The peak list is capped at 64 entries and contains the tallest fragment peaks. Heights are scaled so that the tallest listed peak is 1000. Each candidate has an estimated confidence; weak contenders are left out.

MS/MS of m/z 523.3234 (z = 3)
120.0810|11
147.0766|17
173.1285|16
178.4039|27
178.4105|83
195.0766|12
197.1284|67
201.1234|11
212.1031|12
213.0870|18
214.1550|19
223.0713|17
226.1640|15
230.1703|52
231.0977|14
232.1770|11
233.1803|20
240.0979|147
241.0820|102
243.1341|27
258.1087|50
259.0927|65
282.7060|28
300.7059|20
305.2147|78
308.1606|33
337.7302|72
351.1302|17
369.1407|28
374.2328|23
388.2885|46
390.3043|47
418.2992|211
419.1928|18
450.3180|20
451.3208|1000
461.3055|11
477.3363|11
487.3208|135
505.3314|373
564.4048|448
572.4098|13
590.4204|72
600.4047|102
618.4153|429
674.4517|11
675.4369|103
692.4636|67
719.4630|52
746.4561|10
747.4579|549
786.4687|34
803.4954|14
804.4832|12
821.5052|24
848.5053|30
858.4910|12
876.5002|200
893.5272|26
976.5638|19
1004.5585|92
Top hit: [TMTpro]-ISLEEQLK[TMTpro]
Est. probability: 0.99
Mods: a TMTpro tag on the N-terminus and a TMTpro tag on K8; Mass error: +0.4 ppm; Bond coverage: 7 of 7; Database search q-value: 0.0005; Protein's organism: Homo sapiens; Neutral mass: 1566.948 Da; Order not fixed by the main ion series: none
Identified fragments:
  451.32 y1
  226.16 y1^2+
  564.40 y2
  282.71 y2^2+
  692.46 y3
  821.51 y4
  418.30 b1
  505.33 b2
  618.42 b3
  747.46 b4
  876.50 b5
  1004.56 b6
  674.45 y3-H2O
  675.44 y3-NH3
  803.50 y4-H2O
  804.48 y4-NH3
  487.32 b2-H2O
  600.40 b3-H2O
  858.49 b5-H2O
  390.30 a1
  477.34 a2
  590.42 a3
  719.46 a4
  848.51 a5
  976.56 a6
  173.13 int. SL-CO
  201.12 int. SL
  231.10 int. EE-CO
  240.10 int. EQ-H2O
  241.08 int. EE-H2O
  243.13 int. LE
  258.11 int. EQ
  259.09 int. EE
  305.21 cleaved tag

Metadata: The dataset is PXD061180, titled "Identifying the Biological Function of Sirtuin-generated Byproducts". Source species: Homo sapiens. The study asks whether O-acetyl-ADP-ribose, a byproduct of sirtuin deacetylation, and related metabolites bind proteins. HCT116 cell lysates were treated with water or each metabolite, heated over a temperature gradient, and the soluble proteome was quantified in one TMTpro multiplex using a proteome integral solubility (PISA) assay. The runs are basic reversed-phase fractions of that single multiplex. Experimental condition: strain: HCT116; material: cell lysate; extract: soluble fraction after 48-58 °C heat gradient; multiplexed treatments: water control, O-acetyl-ADP-ribose, ADP-ribose, nicotinamide, NAD, AMP (1 mM each). Digested with trypsin. Spectra from Orbitrap Fusion Lumos, fragmentation method HCD.